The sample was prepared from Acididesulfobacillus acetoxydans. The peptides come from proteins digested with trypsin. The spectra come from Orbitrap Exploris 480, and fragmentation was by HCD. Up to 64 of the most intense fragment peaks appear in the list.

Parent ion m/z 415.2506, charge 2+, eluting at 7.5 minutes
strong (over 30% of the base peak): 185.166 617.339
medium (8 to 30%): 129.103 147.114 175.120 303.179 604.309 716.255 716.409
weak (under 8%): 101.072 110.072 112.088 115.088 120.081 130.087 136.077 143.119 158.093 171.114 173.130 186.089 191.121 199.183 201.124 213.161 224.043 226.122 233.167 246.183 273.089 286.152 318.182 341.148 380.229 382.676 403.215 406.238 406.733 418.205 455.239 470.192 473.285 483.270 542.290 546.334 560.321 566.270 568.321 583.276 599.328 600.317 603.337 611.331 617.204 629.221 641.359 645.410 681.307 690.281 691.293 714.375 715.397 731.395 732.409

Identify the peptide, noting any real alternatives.
LVGSAQVR (90%); else LVGSAVQR (5%)
The peaks leave doubt about the order of one residue pair.

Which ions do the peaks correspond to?
175.12	y1+
473.29	y4+
560.32	y5+
617.34	y6+
716.41	y7+
213.16	b2+
158.09	y1-NH3+
599.33	y6-H2O+
600.32	y6-NH3+
185.17	a2+
406.73	prec-NH3++
101.07	Q immonium
112.09	R-NH3 immonium

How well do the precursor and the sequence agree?
By calculation the m/z is 415.2482, which means an error of +5.9 ppm.